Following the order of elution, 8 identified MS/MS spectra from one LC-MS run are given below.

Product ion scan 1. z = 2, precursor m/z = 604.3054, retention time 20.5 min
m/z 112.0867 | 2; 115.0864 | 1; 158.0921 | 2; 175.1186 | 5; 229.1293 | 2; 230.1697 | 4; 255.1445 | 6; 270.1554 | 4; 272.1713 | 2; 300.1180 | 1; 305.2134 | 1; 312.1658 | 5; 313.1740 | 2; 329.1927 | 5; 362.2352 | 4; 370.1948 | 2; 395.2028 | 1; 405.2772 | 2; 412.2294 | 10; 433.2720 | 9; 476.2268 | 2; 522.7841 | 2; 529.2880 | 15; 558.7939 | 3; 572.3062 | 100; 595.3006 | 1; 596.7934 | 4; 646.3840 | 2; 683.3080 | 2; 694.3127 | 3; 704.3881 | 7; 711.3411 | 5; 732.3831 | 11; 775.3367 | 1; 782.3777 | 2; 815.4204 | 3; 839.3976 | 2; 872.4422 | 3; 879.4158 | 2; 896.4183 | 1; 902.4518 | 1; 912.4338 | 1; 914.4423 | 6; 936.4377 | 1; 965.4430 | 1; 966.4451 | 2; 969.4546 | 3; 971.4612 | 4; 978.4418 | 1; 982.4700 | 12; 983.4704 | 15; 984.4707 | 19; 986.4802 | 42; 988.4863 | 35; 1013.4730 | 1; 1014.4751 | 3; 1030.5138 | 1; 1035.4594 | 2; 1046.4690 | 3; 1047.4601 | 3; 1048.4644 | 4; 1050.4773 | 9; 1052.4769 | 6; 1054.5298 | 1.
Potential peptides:
1. (+304.21)-GEPGSM(+15.99)GPR, probability 90%
Monoisotopic mass: 1206.5988 Da
Taxon: Homo sapiens
What each peak is:
175.1186: y_1
272.1713: y_2
329.1927: y_3
476.2268: y_4
362.2352: b_1
732.3831: b_5
879.4158: b_6
936.4377: b_7
158.0921: y_1-NH3
255.1445: y_2-NH3
312.1658: y_3-NH3
412.2294: y_4-CH4SO
782.3777: y_8-CH4SO
815.4204: b_6-CH4SO
872.4422: b_7-CH4SO
704.3881: a_5
572.3062: precursor-CH4SO²⁺
595.3006: precursor-H2O²⁺
112.0867: imm(R-NH3)
305.2134: cleaved tag

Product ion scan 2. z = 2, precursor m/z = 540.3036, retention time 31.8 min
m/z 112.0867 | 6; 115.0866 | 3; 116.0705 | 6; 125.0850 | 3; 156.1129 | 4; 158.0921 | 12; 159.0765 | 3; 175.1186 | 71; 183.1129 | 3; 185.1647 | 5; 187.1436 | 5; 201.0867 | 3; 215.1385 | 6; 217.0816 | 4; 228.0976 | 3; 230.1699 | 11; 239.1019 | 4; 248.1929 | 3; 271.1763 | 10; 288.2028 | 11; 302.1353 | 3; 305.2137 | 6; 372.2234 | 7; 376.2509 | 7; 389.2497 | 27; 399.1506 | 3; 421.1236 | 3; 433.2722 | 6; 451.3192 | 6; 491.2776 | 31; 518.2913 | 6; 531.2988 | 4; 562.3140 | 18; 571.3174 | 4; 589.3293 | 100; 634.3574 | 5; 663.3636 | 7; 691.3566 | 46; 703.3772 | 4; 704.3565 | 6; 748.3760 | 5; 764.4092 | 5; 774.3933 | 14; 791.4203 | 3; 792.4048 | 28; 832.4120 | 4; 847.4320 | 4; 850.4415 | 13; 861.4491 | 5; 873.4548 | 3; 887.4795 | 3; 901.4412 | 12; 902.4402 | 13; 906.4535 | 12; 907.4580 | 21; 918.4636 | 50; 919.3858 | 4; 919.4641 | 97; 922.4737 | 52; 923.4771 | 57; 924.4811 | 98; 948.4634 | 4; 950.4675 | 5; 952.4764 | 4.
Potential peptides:
1. (+304.21)-ADAETLR, probability 99%
Monoisotopic mass: 1078.5943 Da
Taxon: Homo sapiens
What each peak is:
175.1186: y_1
288.2028: y_2
389.2497: y_3
518.2913: y_4
589.3293: y_5
704.3565: y_6
376.2509: b_1
491.2776: b_2
562.3140: b_3
691.3566: b_4
792.4048: b_5
158.0921: y_1-NH3
271.1763: y_2-NH3
372.2234: y_3-NH3
571.3174: y_5-H2O
774.3933: b_5-H2O
887.4795: b_6-H2O
663.3636: a_4
764.4092: a_5
531.2988: precursor-H2O²⁺
187.1436: int(TL-CO)
201.0867: int(AE)
215.1385: int(TL)
302.1353: int(AET)
112.0867: imm(R-NH3)
305.2137: cleaved tag

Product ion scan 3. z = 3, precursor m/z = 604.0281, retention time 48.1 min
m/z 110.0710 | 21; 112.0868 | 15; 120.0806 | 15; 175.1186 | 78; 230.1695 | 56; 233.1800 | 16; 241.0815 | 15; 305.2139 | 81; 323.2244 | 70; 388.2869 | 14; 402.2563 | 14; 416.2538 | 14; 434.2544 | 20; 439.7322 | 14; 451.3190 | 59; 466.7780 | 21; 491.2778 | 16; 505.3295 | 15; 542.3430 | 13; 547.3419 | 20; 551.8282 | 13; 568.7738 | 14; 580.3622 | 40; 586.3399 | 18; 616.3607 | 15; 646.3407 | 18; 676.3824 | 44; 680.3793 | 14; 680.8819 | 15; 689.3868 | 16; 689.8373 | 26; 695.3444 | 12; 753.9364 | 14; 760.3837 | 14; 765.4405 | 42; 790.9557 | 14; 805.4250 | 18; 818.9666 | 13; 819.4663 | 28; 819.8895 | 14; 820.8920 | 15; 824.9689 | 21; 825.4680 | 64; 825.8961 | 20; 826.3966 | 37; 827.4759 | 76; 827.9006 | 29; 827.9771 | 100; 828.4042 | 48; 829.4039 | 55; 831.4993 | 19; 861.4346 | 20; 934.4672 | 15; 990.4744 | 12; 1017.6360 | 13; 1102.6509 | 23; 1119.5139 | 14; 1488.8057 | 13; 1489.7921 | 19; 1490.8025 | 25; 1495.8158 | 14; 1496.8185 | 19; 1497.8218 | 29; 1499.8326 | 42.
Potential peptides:
1. (+304.21)-RQLETLGQEK(+304.21), probability 90%
Monoisotopic mass: 1809.0605 Da
Taxon: Homo sapiens
What each peak is:
451.3190: y_1
580.3622: y_2
765.4405: y_4
831.4993: b_4
416.2538: b_4²⁺
466.7780: b_5²⁺
1102.6509: b_7
551.8282: b_7²⁺
680.3793: b_9²⁺
112.0868: imm(R-NH3)
305.2139: cleaved tag
680.8819: b_9²⁺ iso1

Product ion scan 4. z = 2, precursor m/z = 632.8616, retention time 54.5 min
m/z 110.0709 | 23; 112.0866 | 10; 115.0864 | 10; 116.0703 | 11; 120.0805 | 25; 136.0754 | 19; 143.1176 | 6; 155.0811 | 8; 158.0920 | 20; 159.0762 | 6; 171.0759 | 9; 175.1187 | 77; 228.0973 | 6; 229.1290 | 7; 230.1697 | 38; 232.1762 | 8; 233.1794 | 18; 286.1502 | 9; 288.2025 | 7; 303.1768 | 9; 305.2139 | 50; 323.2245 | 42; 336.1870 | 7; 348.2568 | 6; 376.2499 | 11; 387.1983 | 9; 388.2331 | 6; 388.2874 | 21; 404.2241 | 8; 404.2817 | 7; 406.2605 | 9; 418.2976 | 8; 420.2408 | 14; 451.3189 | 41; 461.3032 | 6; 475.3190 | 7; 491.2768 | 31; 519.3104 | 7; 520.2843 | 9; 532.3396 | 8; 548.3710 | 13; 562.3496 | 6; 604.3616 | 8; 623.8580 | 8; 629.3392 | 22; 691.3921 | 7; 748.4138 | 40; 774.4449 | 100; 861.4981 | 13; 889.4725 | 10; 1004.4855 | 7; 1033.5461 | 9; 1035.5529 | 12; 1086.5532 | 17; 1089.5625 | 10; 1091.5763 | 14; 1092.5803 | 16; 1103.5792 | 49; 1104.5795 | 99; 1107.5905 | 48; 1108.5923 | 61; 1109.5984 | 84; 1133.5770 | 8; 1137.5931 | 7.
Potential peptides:
1. (+304.21)-ADLSGITGAR, probability 99%
Monoisotopic mass: 1263.7108 Da
Taxon: Homo sapiens
What each peak is:
175.1187: y_1
303.1768: y_3
404.2241: y_4
774.4449: y_8
889.4725: y_9
376.2499: b_1
491.2768: b_2
604.3616: b_3
691.3921: b_4
748.4138: b_5
861.4981: b_6
158.0920: y_1-NH3
229.1290: y_2-NH3
286.1502: y_3-NH3
387.1983: y_4-NH3
348.2568: a_1
623.8580: precursor-H2O²⁺
112.0866: imm(R-NH3)
305.2139: cleaved tag

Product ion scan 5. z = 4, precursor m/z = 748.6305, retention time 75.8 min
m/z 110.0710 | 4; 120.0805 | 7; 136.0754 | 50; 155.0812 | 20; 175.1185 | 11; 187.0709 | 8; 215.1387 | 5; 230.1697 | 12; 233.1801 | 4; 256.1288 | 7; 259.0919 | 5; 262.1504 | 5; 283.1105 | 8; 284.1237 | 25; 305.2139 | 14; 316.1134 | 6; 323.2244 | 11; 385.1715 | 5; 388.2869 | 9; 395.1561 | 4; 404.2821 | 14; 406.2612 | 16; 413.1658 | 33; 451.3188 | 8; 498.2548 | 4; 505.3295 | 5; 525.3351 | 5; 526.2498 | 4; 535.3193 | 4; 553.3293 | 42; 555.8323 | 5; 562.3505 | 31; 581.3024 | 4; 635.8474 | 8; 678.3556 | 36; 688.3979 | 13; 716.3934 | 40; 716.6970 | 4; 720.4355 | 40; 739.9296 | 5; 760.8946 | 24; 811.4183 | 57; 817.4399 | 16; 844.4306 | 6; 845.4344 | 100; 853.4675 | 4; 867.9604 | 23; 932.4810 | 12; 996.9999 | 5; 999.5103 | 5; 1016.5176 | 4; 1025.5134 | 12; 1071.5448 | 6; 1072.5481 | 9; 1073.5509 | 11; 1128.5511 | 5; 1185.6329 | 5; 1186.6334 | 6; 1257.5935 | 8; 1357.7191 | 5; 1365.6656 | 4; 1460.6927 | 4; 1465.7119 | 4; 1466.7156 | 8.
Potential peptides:
1. (+304.21)-TFYEPGEEITYSC(+57.02)K(+304.21)PGYVSR, probability 99%
Monoisotopic mass: 2990.4981 Da
Taxon: Homo sapiens
What each peak is:
175.1185: y_1
262.1504: y_2
581.3024: y_5
678.3556: y_6
555.8323: y_7²⁺
635.8474: y_8²⁺
1357.7191: y_9
760.8946: y_10²⁺
811.4183: y_11²⁺
867.9604: y_12²⁺
932.4810: y_13²⁺
996.9999: y_14²⁺
1025.5134: y_15²⁺
406.2612: b_1
553.3293: b_2
716.3934: b_3
845.4344: b_4
999.5103: b_6
1128.5511: b_7
1257.5935: b_8
1016.5176: y_15-H2O²⁺
535.3193: b_2-H2O
525.3351: a_2
688.3979: a_3
817.4399: a_4
155.0812: int(PG)
187.0709: int(GE)
215.1387: int(IT)
259.0919: int(EE)
284.1237: int(EPG)
316.1134: int(GEE)
413.1658: int(EPGE)
526.2498: int(PGEEI)
120.0805: imm(F)
136.0754: imm(Y)
305.2139: cleaved tag

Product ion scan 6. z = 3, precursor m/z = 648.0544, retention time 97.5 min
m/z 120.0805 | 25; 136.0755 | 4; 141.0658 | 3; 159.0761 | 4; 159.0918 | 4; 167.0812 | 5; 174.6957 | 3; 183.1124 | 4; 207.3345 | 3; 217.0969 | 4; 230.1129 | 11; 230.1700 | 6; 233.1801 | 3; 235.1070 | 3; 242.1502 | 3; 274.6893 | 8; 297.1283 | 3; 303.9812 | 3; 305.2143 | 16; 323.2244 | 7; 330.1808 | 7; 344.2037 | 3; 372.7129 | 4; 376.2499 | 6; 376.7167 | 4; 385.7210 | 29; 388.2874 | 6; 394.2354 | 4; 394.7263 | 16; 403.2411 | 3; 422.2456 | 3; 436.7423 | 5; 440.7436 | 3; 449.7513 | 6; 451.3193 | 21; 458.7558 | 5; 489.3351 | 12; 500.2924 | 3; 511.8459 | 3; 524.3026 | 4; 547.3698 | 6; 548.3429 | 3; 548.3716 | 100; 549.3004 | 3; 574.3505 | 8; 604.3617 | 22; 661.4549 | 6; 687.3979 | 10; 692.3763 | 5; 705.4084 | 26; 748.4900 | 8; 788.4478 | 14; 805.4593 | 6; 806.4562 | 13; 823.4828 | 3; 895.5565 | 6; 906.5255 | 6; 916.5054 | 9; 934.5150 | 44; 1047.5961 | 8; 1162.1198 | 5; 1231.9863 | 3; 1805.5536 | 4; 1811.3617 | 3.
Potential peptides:
1. (+304.21)-AIDTTQLFSLPK(+304.21), probability 99%
Monoisotopic mass: 1941.1432 Da
Taxon: Homo sapiens
What each peak is:
451.3193: y_1
548.3716: y_2
274.6893: y_2²⁺
661.4549: y_3
748.4900: y_4
895.5565: y_5
376.2499: b_1
489.3351: b_2
604.3617: b_3
705.4084: b_4
806.4562: b_5
934.5150: b_6
1047.5961: b_7
687.3979: b_4-H2O
788.4478: b_5-H2O
916.5054: b_6-H2O
906.5255: a_6
217.0969: int(FS-H2O)
230.1129: int(TQ)
235.1070: int(FS)
242.1502: int(QL)
120.0805: imm(F)
305.2143: cleaved tag

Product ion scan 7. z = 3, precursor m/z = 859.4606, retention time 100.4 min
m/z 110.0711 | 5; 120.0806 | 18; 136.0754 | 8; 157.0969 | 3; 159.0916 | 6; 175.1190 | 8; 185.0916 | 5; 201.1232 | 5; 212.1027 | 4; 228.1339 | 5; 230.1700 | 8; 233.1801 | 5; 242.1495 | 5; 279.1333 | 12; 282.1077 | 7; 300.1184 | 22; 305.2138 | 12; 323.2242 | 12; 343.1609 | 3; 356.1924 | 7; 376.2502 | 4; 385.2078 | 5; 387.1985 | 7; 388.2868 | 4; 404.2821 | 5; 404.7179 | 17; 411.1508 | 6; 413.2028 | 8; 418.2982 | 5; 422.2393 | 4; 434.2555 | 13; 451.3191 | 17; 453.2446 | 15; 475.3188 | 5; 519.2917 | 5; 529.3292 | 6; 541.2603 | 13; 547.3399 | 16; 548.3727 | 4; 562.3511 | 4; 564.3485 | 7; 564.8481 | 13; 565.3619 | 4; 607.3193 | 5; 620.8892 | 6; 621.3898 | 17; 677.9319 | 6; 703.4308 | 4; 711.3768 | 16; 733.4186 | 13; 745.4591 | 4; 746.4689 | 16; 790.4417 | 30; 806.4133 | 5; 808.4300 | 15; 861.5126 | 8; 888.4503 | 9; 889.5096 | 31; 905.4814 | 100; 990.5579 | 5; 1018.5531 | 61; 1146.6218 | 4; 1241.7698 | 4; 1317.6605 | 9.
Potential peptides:
1. (+304.21)-EIWGVEPSDLQIPPPNIPRD, probability 99%
Monoisotopic mass: 2575.3607 Da
Taxon: Homo sapiens
What each peak is:
387.1985: y_3
711.3768: y_6
356.1924: y_6²⁺
808.4300: y_7
404.7179: y_7²⁺
905.4814: y_8
453.2446: y_8²⁺
1146.6218: y_10
434.2555: b_1
547.3399: b_2
733.4186: b_3
790.4417: b_4
889.5096: b_5
1018.5531: b_6
1317.6605: b_9
888.4503: y_8-NH3
529.3292: b_2-H2O
861.5126: a_5
990.5579: a_6
157.0969: int(GV)
185.0916: int(PS)
212.1027: int(PN)
228.1339: int(NI)
242.1495: int(LQ)
282.1077: int(PSD-H2O)
300.1184: int(PSD)
413.2028: int(VEPS)
422.2393: int(PPNI)
519.2917: int(PPPNI)
541.2603: int(PSDLQ)
159.0916: imm(W)
305.2138: cleaved tag

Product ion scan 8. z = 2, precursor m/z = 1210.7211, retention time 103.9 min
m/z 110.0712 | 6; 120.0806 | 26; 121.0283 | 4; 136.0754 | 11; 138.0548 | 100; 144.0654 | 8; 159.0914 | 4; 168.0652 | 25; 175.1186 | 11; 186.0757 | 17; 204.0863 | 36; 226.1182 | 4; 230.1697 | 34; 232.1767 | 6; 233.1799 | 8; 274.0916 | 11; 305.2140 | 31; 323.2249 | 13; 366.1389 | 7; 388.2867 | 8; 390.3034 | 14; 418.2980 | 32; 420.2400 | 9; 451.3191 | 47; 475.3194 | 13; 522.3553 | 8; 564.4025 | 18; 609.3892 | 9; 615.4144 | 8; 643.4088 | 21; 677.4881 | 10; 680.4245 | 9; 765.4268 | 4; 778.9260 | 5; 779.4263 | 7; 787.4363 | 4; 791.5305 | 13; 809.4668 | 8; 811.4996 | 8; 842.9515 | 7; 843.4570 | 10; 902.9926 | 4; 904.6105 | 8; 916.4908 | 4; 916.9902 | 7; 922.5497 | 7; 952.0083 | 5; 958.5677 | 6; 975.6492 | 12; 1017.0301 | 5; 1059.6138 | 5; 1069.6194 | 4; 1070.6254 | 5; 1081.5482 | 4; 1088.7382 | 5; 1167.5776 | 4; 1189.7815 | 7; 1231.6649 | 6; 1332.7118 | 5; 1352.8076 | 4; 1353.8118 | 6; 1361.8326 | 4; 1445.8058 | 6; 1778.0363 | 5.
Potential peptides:
1. (+304.21)-IGPAPAFTGDTIALNIIK(+304.21), probability 99%
Monoisotopic mass: 2419.4336 Da
Taxon: Homo sapiens
What each peak is:
451.3191: y_1
564.4025: y_2
677.4881: y_3
791.5305: y_4
904.6105: y_5
975.6492: y_6
1088.7382: y_7
1189.7815: y_8
1361.8326: y_10
1778.0363: y_14
418.2980: b_1
475.3194: b_2
643.4088: b_4
811.4996: b_6
958.5677: b_7
1059.6138: b_8
1231.6649: b_10
1332.7118: b_11
1445.8058: b_12
390.3034: a_1
615.4144: a_4
226.1182: int(GPA)
120.0806: imm(F)
305.2140: cleaved tag

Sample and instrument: Derived from Homo sapiens. Cleavage enzyme: trypsin. MS instrument: Orbitrap Exploris 480 | fragmentation: HCD.